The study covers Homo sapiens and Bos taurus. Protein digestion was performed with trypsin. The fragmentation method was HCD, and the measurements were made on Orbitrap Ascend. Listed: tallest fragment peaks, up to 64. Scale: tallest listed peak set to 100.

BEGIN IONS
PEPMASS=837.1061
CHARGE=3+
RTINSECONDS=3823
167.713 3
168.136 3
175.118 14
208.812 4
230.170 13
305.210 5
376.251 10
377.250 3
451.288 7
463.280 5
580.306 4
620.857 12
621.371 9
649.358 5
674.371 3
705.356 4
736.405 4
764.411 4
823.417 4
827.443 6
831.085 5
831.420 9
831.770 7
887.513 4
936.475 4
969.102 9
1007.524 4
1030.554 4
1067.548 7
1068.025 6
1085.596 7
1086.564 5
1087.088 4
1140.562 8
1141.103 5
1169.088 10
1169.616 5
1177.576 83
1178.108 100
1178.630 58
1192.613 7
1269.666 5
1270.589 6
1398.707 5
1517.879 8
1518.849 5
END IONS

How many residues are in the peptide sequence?
16 residues in total.

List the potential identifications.
1) (+304.21)-ASWSSLSMDEK(+304.21)VELYR	firm, 99%

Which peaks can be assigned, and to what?
y1 = 175.118, y7++ = 620.857, b1 = 376.251, prec-NH3+++ = 831.420, a3 = 621.371, y15++ = 1067.548, tag ion = 305.210, b14++ = 1086.564, b3 = 649.358, b2 = 463.280, b4 = 736.405, y4 = 580.306, b5 = 823.417

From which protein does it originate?
Cytochrome c oxidase subunit 4 isoform 1, mitochondrial (COX4I1, P13073, Homo sapiens), residues 68 to 83.

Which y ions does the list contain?
y1, y4, y7 and y15.